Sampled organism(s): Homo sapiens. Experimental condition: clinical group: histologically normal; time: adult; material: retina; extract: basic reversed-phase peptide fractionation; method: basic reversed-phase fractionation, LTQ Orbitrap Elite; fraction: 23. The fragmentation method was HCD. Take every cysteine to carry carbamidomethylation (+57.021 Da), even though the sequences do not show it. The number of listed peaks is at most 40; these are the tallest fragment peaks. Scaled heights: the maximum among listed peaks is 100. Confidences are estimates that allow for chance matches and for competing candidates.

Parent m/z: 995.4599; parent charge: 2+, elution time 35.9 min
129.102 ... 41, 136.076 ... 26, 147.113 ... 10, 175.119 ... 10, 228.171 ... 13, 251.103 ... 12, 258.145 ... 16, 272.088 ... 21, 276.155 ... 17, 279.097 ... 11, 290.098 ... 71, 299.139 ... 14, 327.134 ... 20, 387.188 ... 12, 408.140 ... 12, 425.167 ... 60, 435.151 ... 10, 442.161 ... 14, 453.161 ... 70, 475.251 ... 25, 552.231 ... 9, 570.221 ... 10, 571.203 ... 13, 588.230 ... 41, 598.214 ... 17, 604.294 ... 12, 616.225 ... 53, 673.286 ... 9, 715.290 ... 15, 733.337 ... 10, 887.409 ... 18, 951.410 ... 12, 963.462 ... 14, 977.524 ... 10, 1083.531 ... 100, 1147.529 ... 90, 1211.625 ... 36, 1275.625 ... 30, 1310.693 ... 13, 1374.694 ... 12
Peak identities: 129.102 (y1-H2O), 136.076 (immonium Y), 147.113 (y1), 228.171 (VK internal), 251.103 (DY-CO internal), 258.145 (y2-H2O), 272.088 (b3-H2O), 276.155 (y2), 279.097 (DY internal), 290.098 (b3), 299.139 (YY-CO internal), 327.134 (YY internal), 387.188 (y3-NH3), 425.167 (a4), 435.151 (b4-H2O), 442.161 (DYY internal), 453.161 (b4), 475.251 (y4), 588.230 (a5), 598.214 (b5-H2O), 604.294 (y5), 616.225 (b5), 673.286 (PVAM[Oxidation]EE internal), 715.290 (b6), 733.337 (y6), 887.409 (y8-CH4SO), 951.410 (y8), 963.462 (parent-CH4SO^2), 1083.531 (y10-CH4SO), 1147.529 (y10), 1211.625 (y11-CH4SO), 1275.625 (y11), 1310.693 (y12-CH4SO), 1374.694 (y12)
Assignment: SSDYYVKPVAM[Oxidation]EEAQEK
Match probability: 99%
PTMs: oxidation on M11
Formula: C86H132N20O32S
Monoisotopic mass: 1988.9037 Da
Error: +0.8 ppm
Intensity explained: 94%
Species: Homo sapiens
Measured neutral mass: 1988.905 Da
Stretches of unproven order: S1-D3, P8-V9, A10-M11, A14-Q15